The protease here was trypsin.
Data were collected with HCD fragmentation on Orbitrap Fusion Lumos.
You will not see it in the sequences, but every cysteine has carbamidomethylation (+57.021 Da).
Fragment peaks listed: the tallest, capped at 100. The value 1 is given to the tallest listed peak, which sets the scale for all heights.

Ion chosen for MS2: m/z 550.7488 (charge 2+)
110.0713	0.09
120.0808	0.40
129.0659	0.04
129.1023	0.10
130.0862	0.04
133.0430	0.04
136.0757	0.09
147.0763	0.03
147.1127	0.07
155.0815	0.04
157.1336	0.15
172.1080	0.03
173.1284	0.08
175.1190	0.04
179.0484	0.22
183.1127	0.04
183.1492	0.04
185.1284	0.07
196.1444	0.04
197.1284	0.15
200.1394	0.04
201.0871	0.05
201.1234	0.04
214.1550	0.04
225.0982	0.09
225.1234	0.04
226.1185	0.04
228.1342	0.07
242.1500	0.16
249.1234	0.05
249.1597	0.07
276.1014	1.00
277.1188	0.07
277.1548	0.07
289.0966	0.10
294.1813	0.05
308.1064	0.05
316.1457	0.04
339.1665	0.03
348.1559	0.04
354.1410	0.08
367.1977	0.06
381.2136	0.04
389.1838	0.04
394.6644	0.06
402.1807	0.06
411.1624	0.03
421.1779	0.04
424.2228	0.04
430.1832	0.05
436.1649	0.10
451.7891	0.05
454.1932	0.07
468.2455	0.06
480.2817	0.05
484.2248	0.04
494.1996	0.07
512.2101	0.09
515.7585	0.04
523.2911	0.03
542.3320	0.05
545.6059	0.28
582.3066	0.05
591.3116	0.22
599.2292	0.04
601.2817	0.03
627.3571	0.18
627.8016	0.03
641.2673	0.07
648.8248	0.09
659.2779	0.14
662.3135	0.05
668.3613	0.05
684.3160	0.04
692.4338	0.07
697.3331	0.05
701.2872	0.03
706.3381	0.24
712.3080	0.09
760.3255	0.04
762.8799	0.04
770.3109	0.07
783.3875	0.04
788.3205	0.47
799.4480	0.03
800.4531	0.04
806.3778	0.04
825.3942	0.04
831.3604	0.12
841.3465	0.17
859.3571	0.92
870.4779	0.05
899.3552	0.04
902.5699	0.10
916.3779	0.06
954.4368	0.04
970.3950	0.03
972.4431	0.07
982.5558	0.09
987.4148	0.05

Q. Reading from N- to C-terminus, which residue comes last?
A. Cysteine, i.e. C.

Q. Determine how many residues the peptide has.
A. 8 residues long.

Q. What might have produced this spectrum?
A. IYFCQIPC (confidence 98%)

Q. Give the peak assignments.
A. {"120.0808": "imm(F)", "133.0430": "imm(C(cam))", "136.0757": "imm(Y)", "179.0484": "y1", "249.1597": "a2", "276.1014": "y2", "277.1548": "b2", "389.1838": "y3", "402.1807": "int CQI", "424.2228": "b3", "436.1649": "int FCQ", "599.2292": "int YFCQ", "684.3160": "a5", "712.3080": "b5", "825.3942": "b6", "987.4148": "y7"}

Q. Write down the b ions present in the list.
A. b2, b3, b5 and b6.